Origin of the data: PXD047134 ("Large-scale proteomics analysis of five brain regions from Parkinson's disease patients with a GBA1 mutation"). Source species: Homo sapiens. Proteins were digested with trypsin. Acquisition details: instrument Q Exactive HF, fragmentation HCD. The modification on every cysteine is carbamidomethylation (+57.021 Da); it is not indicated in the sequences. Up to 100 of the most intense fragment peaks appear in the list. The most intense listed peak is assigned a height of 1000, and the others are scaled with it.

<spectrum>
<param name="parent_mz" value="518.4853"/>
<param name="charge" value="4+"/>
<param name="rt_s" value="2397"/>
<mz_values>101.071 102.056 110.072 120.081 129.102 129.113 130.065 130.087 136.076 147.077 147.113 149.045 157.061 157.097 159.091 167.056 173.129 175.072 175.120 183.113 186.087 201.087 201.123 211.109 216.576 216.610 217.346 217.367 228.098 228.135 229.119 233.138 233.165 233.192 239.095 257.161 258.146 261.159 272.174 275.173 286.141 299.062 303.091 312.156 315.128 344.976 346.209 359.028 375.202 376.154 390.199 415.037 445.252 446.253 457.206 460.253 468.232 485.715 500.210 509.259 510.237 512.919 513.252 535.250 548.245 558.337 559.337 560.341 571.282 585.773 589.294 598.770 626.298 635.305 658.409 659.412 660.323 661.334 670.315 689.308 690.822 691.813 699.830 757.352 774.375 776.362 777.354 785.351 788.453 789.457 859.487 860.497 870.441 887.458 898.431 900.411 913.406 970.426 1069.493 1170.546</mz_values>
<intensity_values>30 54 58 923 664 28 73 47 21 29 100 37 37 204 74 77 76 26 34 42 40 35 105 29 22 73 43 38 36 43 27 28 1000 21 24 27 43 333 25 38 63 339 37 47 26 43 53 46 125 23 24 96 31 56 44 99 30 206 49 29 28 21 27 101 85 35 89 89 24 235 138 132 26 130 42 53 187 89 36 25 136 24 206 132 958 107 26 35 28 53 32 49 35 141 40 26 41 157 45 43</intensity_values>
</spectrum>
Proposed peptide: KSPSSDSWTCADTSTERR
Reliability: probable, 90%
Molecular formula: C82H131N27O34S; Theoretical neutral mass: 2069.9072 Da; Explained intensity: 8%; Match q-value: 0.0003; Protein's organism: Homo sapiens; Order not shown by the fragments: K1-P3, S4-S7, A11-D12, T13-R17
Identified fragments: {"y_1": 175.120, "y_6++": 375.202, "y_8++": 468.232, "y_9++": 548.245, "y_10++": 598.770, "y_11++": 691.813, "b_3++": 157.097, "b_7": 689.308, "Imm-E": 102.056, "Imm-R": 129.113, "Imm-W": 159.091}
Probable co-eluting peptide: GVEVTVGHEQEEGGK, 3+, precursor 518.92. Ions: y_1 147.113, b_3 286.141, y_4 390.199, y_8 913.406, y_9 970.426, y_10 1069.493, y_11 1170.546